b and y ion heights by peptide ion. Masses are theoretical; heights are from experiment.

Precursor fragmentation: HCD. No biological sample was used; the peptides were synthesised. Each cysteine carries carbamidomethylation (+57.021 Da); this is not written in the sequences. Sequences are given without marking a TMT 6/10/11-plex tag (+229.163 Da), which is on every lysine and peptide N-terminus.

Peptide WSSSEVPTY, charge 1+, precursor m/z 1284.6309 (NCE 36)
182.081 1 [y1]
283.129 5 [y2]
380.182 7 [y3]
416.250 31 [b1]
479.250 1 [y4]
503.282 20 [b2]
590.314 21 [b3]
677.346 38 [b4]
806.388 100 [b5]
905.457 12 [b6]

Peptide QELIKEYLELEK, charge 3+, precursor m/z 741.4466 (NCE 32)
358.229 24 [b1]
376.276 43 [y1]
487.271 30 [b2]
505.318 36 [y2]
535.852 32 [b5^2]
600.374 96 [b6^2]
618.402 49 [y3]
681.905 81 [b7^2]
713.440 20 [b4]
738.447 75 [b8^2]
747.445 52 [y4]
755.450 32 [y8^2]
802.969 100 [b9^2]
811.992 22 [y9^2]
859.511 45 [b10^2]
860.529 39 [y5]
868.534 33 [y10^2]
924.032 51 [b11^2]
933.055 52 [y11^2]
1023.592 32 [y6]
1152.635 15 [y7]

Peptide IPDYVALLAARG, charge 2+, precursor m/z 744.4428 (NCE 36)
232.140 2 [y2]
303.178 3 [y3]
343.254 100 [b1]
374.215 3 [y4]
440.307 2 [b2]
487.299 4 [y5]
555.334 16 [b3]
600.383 4 [y6]
671.420 7 [y7]
718.397 6 [b4]
770.488 3 [y8]
817.466 3 [b5]
888.503 7 [b6]
933.552 17 [y9]
1001.587 4 [b7]
1048.579 2 [y10]
1145.631 30 [y11]

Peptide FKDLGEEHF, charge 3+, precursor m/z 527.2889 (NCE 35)
166.086 8 [y1]
303.145 25 [y2]
367.752 3 [b2^2]
377.239 2 [b1]
425.265 48 [b3^2]
432.188 4 [y3]
481.807 9 [b4^2]
510.318 19 [b5^2]
574.839 75 [b6^2]
639.361 100 [b7^2]
707.890 3 [b8^2]
731.336 2 [y6]

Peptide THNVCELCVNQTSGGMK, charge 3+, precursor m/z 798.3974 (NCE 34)
291.664 28 [b3^2]
331.218 5 [b1]
341.198 27 [b4^2]
376.276 52 [y1]
421.213 21 [b5^2]
468.277 23 [b2]
485.734 100 [b6^2]
507.316 22 [y2]
542.276 56 [b7^2]
564.338 31 [y3]
582.320 30 [b3]
621.359 57 [y4]
671.826 3 [b9^2]
681.388 49 [b4]
708.391 95 [y5]
728.847 6 [b10^2]
792.877 5 [b11^2]
809.439 67 [y6]
841.419 15 [b5]
937.497 18 [y7]
970.461 31 [b6]
1051.540 24 [y8]
1083.545 26 [b7]
1150.609 6 [y9]
1243.576 6 [b8]
1342.645 5 [b9]
1456.687 3 [b10]

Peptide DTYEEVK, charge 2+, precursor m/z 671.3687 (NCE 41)
345.197 75 [b1]
376.276 81 [y1]
446.245 44 [b2]
475.344 49 [y2]
604.387 38 [y3]
609.308 33 [b3]
733.429 23 [y4]
738.351 72 [b4]
867.393 100 [b5]
896.493 18 [y5]
966.462 27 [b6]
997.540 30 [y6]